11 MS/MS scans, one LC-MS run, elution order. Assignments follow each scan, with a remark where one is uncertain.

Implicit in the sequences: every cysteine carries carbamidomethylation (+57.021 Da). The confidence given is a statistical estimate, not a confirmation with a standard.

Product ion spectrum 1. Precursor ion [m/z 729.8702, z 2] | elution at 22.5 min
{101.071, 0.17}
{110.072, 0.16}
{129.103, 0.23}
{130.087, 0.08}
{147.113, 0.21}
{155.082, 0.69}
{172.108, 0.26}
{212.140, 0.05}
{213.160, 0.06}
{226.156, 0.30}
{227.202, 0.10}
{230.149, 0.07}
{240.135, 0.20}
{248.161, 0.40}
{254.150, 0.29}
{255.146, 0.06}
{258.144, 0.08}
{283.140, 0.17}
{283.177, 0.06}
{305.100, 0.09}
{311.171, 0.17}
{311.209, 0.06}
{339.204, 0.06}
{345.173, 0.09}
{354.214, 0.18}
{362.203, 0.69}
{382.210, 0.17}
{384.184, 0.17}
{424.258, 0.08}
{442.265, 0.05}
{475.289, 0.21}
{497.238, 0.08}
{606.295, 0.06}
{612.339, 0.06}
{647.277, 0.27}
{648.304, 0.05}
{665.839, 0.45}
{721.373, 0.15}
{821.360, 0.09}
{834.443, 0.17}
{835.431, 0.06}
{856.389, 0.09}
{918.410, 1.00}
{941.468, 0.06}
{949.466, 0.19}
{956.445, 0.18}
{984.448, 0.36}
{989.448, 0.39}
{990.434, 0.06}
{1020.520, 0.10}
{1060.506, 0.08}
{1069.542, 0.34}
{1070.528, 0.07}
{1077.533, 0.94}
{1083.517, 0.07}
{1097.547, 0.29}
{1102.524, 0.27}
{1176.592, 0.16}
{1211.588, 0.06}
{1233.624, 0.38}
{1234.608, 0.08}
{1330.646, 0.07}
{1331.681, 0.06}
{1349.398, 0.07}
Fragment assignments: 101.071 = a2, 110.072 = Imm-H, 129.103 = y1-18, 130.087 = y1-17, 147.113 = y1, 155.082 = int. PG, 230.149 = y2-18, 248.161 = y2, 254.150 = int. PGV, 255.146 = a4, 283.140 = b4, 311.171 = int. PGVG, 345.173 = y3-17, 354.214 = a5, 362.203 = y3, 382.210 = b5, 475.289 = y4, 606.295 = b13^2, 612.339 = y5, 647.277 = b8, 648.304 = b14-17^2, 665.839 = y13^2, 949.466 = y8, 984.448 = b11, 1020.520 = y9, 1060.506 = y10-17, 1069.542 = a12, 1077.533 = y10, 1097.547 = b12, 1176.592 = y11, 1211.588 = b13, 1233.624 = y12
Proposed sequence: GAPGVGADLSHINTK with a sodium ion in place of a proton (+21.982 Da); the site is not settled, 0.90

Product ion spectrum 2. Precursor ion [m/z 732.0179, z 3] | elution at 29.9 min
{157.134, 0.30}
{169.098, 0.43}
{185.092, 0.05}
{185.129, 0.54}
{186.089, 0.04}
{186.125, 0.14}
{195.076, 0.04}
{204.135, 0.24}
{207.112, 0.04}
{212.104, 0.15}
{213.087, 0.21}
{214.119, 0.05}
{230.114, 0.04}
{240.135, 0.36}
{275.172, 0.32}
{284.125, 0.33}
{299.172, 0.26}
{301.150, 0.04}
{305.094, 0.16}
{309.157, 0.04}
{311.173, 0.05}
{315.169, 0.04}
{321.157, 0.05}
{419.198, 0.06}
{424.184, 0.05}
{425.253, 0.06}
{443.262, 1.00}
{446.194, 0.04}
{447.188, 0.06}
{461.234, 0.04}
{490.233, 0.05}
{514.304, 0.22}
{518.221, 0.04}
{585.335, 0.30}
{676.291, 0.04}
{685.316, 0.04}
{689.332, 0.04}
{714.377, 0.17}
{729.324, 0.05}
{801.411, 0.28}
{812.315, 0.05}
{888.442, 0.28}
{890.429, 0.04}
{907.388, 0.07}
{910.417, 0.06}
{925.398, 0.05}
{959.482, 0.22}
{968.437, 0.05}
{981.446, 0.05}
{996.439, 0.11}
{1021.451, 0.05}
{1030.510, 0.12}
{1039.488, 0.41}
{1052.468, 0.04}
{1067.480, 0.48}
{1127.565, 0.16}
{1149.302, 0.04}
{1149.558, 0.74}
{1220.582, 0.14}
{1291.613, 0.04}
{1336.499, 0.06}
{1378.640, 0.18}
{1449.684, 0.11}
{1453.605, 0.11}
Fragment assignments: none
Proposed sequence: unidentified

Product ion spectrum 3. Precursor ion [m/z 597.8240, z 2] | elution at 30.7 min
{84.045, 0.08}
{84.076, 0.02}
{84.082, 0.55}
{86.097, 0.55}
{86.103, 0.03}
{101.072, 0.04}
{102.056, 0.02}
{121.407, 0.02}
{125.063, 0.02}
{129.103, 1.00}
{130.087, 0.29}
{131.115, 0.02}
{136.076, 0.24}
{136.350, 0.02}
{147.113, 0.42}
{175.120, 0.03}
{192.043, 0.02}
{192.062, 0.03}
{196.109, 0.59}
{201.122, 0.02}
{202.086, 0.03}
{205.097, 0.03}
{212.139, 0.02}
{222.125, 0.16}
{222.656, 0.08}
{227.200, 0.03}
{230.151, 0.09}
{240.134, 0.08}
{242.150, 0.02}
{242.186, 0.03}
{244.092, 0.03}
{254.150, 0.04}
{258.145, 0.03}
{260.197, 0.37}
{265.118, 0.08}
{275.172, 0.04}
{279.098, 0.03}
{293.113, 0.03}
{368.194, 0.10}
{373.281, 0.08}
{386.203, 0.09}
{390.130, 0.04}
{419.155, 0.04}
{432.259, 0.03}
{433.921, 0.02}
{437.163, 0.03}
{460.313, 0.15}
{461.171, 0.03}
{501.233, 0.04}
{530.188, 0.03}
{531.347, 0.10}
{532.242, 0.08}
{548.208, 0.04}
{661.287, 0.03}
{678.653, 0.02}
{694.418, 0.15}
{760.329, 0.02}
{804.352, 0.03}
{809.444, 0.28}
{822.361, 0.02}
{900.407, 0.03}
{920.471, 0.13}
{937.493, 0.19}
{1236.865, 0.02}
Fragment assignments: 84.045 = Imm-Q-17, 84.082 = Imm-K-17, 86.097 = Imm-L/I, 101.072 = Imm-Q, 102.056 = a1, 129.103 = y1-18, 130.087 = y1-17, 136.076 = Imm-Y, 147.113 = y1, 201.122 = int. SI, 230.151 = a2, 240.134 = b2-18, 242.186 = y2-18, 244.092 = int. QD, 258.145 = b2, 260.197 = y2, 279.098 = int. DY, 368.194 = b3-18, 373.281 = y3, 386.203 = b3, 460.313 = y4, 501.233 = b4, 531.347 = y5, 694.418 = y6, 804.352 = b7-18, 809.444 = y7, 822.361 = b7, 920.471 = y8-17, 937.493 = y8
Proposed sequence: (fo)-TKQDYASILK, 0.90

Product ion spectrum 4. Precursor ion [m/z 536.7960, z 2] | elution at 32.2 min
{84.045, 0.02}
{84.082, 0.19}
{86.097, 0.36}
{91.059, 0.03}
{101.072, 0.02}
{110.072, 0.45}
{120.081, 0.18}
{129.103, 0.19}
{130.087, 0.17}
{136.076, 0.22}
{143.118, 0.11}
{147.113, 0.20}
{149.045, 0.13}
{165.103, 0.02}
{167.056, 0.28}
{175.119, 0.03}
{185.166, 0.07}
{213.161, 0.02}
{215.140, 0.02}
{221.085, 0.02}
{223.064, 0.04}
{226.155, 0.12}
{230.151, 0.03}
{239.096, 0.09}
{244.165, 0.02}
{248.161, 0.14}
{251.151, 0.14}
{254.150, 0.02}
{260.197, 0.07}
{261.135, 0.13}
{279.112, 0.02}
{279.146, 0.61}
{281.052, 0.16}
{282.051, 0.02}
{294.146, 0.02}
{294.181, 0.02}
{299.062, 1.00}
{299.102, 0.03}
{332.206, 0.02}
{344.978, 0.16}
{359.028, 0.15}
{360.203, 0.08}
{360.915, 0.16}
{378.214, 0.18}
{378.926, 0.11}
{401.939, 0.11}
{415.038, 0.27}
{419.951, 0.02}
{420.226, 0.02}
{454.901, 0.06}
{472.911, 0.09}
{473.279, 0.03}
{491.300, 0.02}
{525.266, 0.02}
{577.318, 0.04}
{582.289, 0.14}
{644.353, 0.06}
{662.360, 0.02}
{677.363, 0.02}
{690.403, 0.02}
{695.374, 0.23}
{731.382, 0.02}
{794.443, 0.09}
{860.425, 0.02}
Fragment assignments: 84.082 = Imm-K-17, 86.097 = Imm-L/I, 110.072 = Imm-H, 129.103 = y1-18, 130.087 = y1-17, 136.076 = Imm-Y, 147.113 = y1, 185.166 = int. VL-28, 213.161 = int. VL, 230.151 = y2-18, 248.161 = y2, 251.151 = a2, 261.135 = b2-18, 279.146 = b2, 360.203 = b3-18, 378.214 = b3, 491.300 = b4, 525.266 = y5, 582.289 = y6, 644.353 = b7-18, 662.360 = b7, 677.363 = y7-18, 695.374 = y7, 794.443 = y8
Proposed sequence: (fo)-IHVLGGGYTK, 0.85

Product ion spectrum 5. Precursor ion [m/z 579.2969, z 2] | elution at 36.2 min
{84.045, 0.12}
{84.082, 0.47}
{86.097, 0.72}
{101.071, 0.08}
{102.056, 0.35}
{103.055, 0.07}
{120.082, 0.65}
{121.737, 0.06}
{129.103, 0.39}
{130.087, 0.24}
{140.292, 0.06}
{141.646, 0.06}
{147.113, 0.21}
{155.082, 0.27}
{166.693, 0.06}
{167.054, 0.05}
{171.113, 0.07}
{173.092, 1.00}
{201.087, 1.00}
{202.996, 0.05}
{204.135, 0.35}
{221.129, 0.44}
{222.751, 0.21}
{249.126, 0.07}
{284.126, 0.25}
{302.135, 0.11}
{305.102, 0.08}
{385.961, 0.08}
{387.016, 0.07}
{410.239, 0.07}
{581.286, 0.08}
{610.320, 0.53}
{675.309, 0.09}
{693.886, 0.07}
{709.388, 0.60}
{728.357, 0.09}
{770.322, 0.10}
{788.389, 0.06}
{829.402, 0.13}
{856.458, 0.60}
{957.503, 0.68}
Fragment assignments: 84.045 = Imm-E-18, 84.082 = Imm-K-17, 86.097 = Imm-L/I, 102.056 = Imm-E, 120.082 = Imm-F, 129.103 = y1-18, 130.087 = y1-17, 147.113 = y1, 171.113 = int. VA, 173.092 = a2, 201.087 = b2, 204.135 = y2, 221.129 = int. TF-28, 249.126 = int. TF, 284.126 = b3-18, 302.135 = b3, 610.320 = y6, 709.388 = y7, 856.458 = y8, 957.503 = y9
Proposed sequence: AETFVAEIAGK + a sodium ion in place of a proton (+21.982 Da) (site open), 0.90

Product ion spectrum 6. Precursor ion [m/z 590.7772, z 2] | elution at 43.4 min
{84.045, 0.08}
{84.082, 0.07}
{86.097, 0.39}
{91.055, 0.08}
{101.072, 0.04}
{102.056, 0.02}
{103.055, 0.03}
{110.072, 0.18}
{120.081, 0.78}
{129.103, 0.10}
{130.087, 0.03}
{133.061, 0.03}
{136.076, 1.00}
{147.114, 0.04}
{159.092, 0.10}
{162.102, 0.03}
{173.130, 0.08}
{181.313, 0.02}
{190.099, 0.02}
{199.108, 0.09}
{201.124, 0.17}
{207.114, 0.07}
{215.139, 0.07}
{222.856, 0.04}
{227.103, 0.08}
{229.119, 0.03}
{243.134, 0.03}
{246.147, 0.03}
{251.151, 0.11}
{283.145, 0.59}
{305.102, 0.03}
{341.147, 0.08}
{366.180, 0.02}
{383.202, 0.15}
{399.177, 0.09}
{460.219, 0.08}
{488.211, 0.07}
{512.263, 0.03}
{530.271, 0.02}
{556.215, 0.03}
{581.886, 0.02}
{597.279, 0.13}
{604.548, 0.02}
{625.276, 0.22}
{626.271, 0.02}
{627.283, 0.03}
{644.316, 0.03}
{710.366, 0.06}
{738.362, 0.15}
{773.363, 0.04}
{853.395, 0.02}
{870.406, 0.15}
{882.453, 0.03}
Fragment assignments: 84.045 = Imm-E-18, 86.097 = Imm-L/I, 102.056 = Imm-E, 110.072 = Imm-H, 120.081 = Imm-F, 133.061 = y1, 136.076 = Imm-Y, 199.108 = int. PE-28, 227.103 = int. PE, 229.119 = y2-17, 246.147 = y2, 251.151 = int. HL, 283.145 = a2, 341.147 = int. PEN, 366.180 = y3-17, 383.202 = y3, 399.177 = int. NFH, 488.211 = int. PENF, 512.263 = y4-18, 530.271 = y4, 625.276 = int. PENFH, 627.283 = y5-17, 644.316 = y5, 738.362 = int. PENFHL, 773.363 = y6, 853.395 = y7-17, 870.406 = y7
Proposed sequence: FYPENFHLN, 0.98

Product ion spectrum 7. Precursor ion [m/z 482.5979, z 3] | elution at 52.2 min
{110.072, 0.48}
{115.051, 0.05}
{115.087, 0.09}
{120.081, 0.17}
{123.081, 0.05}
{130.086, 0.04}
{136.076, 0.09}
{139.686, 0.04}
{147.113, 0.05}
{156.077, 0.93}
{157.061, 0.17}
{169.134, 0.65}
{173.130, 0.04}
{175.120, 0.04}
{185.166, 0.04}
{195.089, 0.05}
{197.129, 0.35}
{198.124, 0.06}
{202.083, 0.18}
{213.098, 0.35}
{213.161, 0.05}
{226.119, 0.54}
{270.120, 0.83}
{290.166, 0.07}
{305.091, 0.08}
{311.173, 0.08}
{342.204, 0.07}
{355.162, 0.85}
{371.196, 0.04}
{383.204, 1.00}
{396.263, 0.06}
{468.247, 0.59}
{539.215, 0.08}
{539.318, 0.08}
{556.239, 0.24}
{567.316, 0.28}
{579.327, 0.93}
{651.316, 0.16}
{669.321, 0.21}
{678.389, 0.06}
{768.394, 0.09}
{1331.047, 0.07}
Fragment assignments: 110.072 = Imm-H, 115.051 = int. GG, 156.077 = y1, 169.134 = int. VP-28, 185.166 = int. LV-28, 195.089 = y2-18, 197.129 = int. VP, 198.124 = int. PQ-28, 202.083 = b2, 213.098 = y2, 213.161 = int. LV, 226.119 = int. PQ, 270.120 = y3, 290.166 = y6^2, 342.204 = int. ELV, 355.162 = int. PQE, 371.196 = int. QEL, 383.204 = y4, 468.247 = int. PQEL, 539.215 = b5-17, 556.239 = b5, 567.316 = int. PQELV, 579.327 = y6, 651.316 = b6-18, 669.321 = b6, 678.389 = y7, 768.394 = b7
Proposed sequence: SNPQELVVPVIGGH, 0.99

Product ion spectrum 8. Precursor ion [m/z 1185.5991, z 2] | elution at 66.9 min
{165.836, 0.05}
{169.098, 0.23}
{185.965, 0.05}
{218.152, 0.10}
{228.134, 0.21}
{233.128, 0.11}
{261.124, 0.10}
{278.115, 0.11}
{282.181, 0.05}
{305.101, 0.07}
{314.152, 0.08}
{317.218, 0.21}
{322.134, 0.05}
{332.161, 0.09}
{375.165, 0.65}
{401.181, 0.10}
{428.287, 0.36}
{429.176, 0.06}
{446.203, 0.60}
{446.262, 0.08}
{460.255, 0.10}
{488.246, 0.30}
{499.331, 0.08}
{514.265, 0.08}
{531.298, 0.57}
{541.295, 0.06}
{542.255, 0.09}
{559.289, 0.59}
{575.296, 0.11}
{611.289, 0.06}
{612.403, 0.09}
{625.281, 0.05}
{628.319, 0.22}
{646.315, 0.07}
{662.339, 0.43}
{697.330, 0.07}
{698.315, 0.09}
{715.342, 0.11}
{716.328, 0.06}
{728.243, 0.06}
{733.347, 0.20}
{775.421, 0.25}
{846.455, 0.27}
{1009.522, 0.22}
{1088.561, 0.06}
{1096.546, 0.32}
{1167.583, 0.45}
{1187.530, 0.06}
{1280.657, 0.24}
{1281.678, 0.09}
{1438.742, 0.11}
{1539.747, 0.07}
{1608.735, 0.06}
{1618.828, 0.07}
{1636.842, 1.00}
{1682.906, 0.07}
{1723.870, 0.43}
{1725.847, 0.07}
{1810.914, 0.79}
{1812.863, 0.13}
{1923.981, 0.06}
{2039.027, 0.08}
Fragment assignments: 169.098 = b2, 228.134 = int. NI, 233.128 = int. PY-28, 261.124 = int. PY, 278.115 = int. YN, 314.152 = b3-18, 317.218 = y3, 332.161 = b3, 375.165 = int. PYN, 429.176 = b4-17, 446.203 = b4, 446.262 = y4, 541.295 = int. PTSAIA, 542.255 = b5-17, 559.289 = b5, 575.296 = y5, 628.319 = b6-18, 646.315 = b6, 662.339 = y6, 715.342 = b7-18, 716.328 = b7-17, 733.347 = b7, 775.421 = y7, 846.455 = y8, 1009.522 = y9, 1096.546 = y10, 1167.583 = y11, 1280.657 = y12, 1438.742 = y14, 1618.828 = y16-18, 1636.842 = y16, 1723.870 = y17, 1810.914 = y18, 1923.981 = y19
Proposed sequence: APYNISSPTSAIASYALSEEGLK selected as M+1, 0.99

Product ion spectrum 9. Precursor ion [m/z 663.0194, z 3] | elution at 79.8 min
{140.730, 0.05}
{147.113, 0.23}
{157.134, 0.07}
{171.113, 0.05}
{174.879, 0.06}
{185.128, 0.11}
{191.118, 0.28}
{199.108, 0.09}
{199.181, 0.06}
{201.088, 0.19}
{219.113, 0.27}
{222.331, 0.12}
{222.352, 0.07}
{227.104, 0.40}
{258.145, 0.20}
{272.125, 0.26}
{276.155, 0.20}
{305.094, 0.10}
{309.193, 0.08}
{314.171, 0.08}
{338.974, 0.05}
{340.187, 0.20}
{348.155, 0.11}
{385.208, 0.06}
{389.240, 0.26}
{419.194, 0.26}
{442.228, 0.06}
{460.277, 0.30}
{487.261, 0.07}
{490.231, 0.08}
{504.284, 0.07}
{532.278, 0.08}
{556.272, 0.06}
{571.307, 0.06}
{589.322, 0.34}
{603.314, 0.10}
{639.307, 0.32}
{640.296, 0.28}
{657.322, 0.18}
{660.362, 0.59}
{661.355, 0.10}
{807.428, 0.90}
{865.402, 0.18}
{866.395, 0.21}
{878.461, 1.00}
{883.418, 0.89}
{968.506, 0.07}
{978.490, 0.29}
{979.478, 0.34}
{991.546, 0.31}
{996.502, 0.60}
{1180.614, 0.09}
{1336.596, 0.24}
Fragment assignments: 147.113 = y1, 157.134 = int. IA-28, 171.113 = int. TP-28, 185.128 = int. IA, 191.118 = int. AF-28, 199.108 = int. TP, 201.088 = int. AE, 219.113 = int. AF, 227.104 = int. PE, 258.145 = y2-18, 272.125 = int. AEA, 276.155 = y2, 309.193 = b3-18, 314.171 = int. EAL, 340.187 = int. PEL, 348.155 = int. FAE, 385.208 = int. AEAL, 389.240 = y3, 419.194 = int. AFAE, 442.228 = b4, 460.277 = y4, 556.272 = b5, 571.307 = y5-18, 589.322 = y5, 639.307 = b6-18, 640.296 = b6-17, 657.322 = b6, 660.362 = y6, 807.428 = y7, 865.402 = b8-18, 866.395 = b8-17, 878.461 = y8, 883.418 = b8, 968.506 = a9, 978.490 = b9-18, 979.478 = b9-17, 991.546 = y9, 996.502 = b9, 1180.614 = b11
Proposed sequence: (fo)-GKLDNTPELIAFAEALEK, 0.80

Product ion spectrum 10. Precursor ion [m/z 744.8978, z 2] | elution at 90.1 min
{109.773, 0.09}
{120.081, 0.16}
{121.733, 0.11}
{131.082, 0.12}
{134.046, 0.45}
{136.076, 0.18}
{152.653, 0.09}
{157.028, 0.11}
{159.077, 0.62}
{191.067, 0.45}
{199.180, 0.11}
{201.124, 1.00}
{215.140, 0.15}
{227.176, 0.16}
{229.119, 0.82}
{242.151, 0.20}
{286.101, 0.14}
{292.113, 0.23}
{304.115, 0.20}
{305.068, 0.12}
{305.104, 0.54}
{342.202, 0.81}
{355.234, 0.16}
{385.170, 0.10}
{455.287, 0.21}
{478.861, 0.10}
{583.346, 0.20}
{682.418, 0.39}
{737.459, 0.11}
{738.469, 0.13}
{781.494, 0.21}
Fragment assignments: 131.082 = int. TG-28, 134.046 = y1, 159.077 = int. TG, 191.067 = y2, 199.180 = int. II-28, 201.124 = a2, 215.140 = int. IT, 227.176 = int. II, 229.119 = b2, 242.151 = int. LQ, 292.113 = y3, 304.115 = int. SSE, 342.202 = b3, 355.234 = int. ILQ, 455.287 = b4, 583.346 = b5, 682.418 = b6, 781.494 = b7
Proposed sequence: DIILQVVSSEITGD, 0.99

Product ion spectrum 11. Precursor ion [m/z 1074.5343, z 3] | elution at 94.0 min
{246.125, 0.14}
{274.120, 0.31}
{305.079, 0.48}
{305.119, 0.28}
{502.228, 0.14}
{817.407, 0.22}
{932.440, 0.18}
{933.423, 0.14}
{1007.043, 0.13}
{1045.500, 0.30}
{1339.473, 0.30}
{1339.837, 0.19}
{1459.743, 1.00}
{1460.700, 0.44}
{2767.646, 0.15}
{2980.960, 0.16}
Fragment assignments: 246.125 = a2, 274.120 = b2, 502.228 = b4, 817.407 = y7, 932.440 = y8, 1045.500 = y9, 1459.743 = y13
Proposed sequence: SWLDIDPSSDFSLANIPFGIIDTPEDVTR selected as M+1, 0.55

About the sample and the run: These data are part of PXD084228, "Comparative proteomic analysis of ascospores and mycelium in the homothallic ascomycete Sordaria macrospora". The sample originates from Sordaria macrospora. Mycelium (liquid SWG, 4 days) or ascospores (solid SWG, 9-12 days) ground in liquid nitrogen, lysed; 12% SDS-PAGE lanes cut into 6 slices, in-gel digestion, C18 STAGE tips; nanoLC C18 on Q Exactive HF, data-dependent top-10 HCD. Peptides were generated by digestion with trypsin. Acquisition: HCD on Q Exactive HF.